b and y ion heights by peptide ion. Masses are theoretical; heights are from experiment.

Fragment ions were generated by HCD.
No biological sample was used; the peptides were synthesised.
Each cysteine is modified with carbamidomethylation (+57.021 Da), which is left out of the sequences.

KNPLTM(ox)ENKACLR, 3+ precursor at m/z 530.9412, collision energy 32
<peaks>
175.12/13% (y1)
288.20/9% (y2)
324.19/2% (y5++)
381.21/8% (y6++)
415.71/1% (b7++)
448.23/49% (y3)
472.73/2% (b8++)
519.27/100% (y4)
536.78/4% (b9++)
569.77/3% (y9++)
572.29/1% (b10++)
626.31/2% (y10++)
647.37/1% (y5)
674.84/15% (y11++)
701.37/1% (b6)
708.85/1% (b12++)
731.86/34% (y12++)
761.41/16% (y6)
830.41/9% (b7)
944.45/4% (b8)
</peaks>

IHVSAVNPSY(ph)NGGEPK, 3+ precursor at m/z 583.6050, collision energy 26
<peaks>
147.11/4% (y1)
244.17/15% (y2)
251.15/12% (b2)
350.22/8% (b3)
361.20/2% (b7++)
409.73/1% (b8++)
437.25/3% (b4)
487.25/5% (y5)
508.29/18% (b5)
514.71/100% (y9++)
571.73/7% (y10++)
601.29/9% (y6)
607.36/25% (b6)
721.40/39% (b7)
818.36/5% (y15++)
844.32/19% (y7)
931.36/13% (y8)
1028.41/23% (y9)
</peaks>

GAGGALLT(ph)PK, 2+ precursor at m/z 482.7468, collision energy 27
<peaks>
129.07/31% (b2)
147.11/6% (y1)
186.09/12% (b3)
243.11/7% (b4)
244.17/22% (y2)
314.15/11% (b5)
326.18/5% (y5++)
361.70/4% (y6++)
390.21/3% (y7++)
418.72/2% (y8++)
425.18/21% (y3)
427.23/6% (b6)
454.24/6% (y9++)
538.26/36% (y4)
540.31/2% (b7)
651.35/46% (y5)
722.38/24% (y6)
779.41/23% (y7)
836.43/100% (y8)
</peaks>

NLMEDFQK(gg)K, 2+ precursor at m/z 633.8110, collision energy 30
<peaks>
147.11/18% (y1)
228.13/55% (b2)
359.17/28% (b3)
389.25/33% (y2)
517.31/16% (y3)
520.25/18% (y7++)
576.79/32% (y8++)
664.38/27% (y4)
779.40/59% (y5)
908.45/67% (y6)
1039.49/100% (y7)
</peaks>

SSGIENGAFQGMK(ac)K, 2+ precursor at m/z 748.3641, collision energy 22
<peaks>
147.11/22% (y1)
175.07/3% (b2)
232.09/24% (b3)
317.22/26% (y2)
345.18/39% (b4)
448.26/7% (y3)
474.22/31% (b5)
505.28/61% (y4)
576.28/12% (y10++)
588.26/9% (b6)
632.82/8% (y11++)
633.34/38% (y5)
645.28/8% (b7)
661.33/36% (y12++)
716.32/13% (b8)
780.41/67% (y6)
851.44/31% (y7)
863.39/8% (b9)
908.47/72% (y8)
991.45/13% (b10)
1022.51/88% (y9)
1151.55/100% (y10)
1179.51/6% (b12)
1349.62/16% (b13)
</peaks>

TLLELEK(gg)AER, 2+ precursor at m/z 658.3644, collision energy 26
<peaks>
175.12/14% (y1)
215.14/69% (b2)
304.16/13% (y2)
328.22/30% (b3)
375.20/19% (y3)
430.24/8% (y6++)
457.27/28% (b4)
494.76/6% (y7++)
551.30/100% (y8++)
570.35/8% (b5)
607.84/9% (y9++)
617.34/29% (y4)
699.39/6% (b6)
746.38/57% (y5)
859.46/69% (y6)
941.53/9% (b7)
988.51/79% (y7)
1012.57/7% (b8)
1101.59/83% (y8)
1141.61/7% (b9)
</peaks>

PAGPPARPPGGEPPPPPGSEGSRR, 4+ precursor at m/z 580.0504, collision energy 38
<peaks>
169.10/62% (b2)
175.12/39% (y1)
226.12/39% (b3)
238.14/13% (y4++)
323.17/6% (b4)
324.18/4% (b7++)
347.18/8% (y10+++)
379.53/12% (y11+++)
411.88/8% (y12+++)
423.21/16% (y8++)
471.74/55% (y9++)
475.27/9% (y4)
520.27/88% (y10++)
542.78/73% (b12++)
568.79/55% (y11++)
591.31/26% (b13++)
604.32/13% (y5)
609.65/4% (y18+++)
617.32/100% (y12++)
633.33/5% (y19+++)
647.36/5% (b7)
665.68/45% (y20+++)
698.03/16% (y21+++)
717.03/33% (y22+++)
740.71/26% (y23+++)
748.37/10% (y7)
787.39/16% (y16++)
835.92/23% (y17++)
845.42/56% (y8)
942.48/66% (y9)
998.01/7% (y20++)
1039.53/58% (y10)
1084.55/19% (b12)
1136.58/16% (y11)
1233.63/6% (y12)
</peaks>

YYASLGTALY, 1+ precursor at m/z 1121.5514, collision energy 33
<peaks>
182.08/6% (y1)
295.17/19% (y2)
327.13/100% (b2)
366.20/5% (y3)
398.17/67% (b3)
485.20/27% (b4)
598.29/8% (b5)
655.31/4% (b6)
724.39/1% (y7)
756.36/4% (b7)
827.39/6% (b8)
</peaks>

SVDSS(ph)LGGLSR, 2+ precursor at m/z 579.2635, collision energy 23
<peaks>
175.12/5% (y1)
187.11/57% (b2)
262.15/12% (y2)
302.13/28% (b3)
375.24/6% (y3)
389.17/5% (b4)
432.26/12% (y4)
486.21/25% (y9++)
489.28/56% (y5)
535.75/5% (y10++)
602.36/11% (y6)
769.36/12% (y7)
856.39/23% (y8)
971.42/100% (y9)
</peaks>

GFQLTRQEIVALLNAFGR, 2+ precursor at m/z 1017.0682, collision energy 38
<peaks>
175.12/67% (y1)
205.10/44% (b2)
232.14/22% (y2)
333.16/100% (b3)
379.21/22% (y3)
446.24/22% (b4)
450.25/33% (y4)
537.29/33% (b9++)
564.29/33% (y5)
586.82/33% (b10++)
622.34/44% (b11++)
677.37/44% (y6)
703.39/33% (b6)
743.93/22% (y13++)
790.46/33% (y7)
794.45/11% (y14++)
827.97/11% (b15++)
850.99/11% (y15++)
861.49/67% (y8)
1073.65/100% (y10)
1172.64/33% (b10)
1202.69/44% (y11)
1243.68/56% (b11)
1330.75/67% (y12)
1356.76/44% (b12)
1469.85/33% (b13)
1583.89/11% (b14)
</peaks>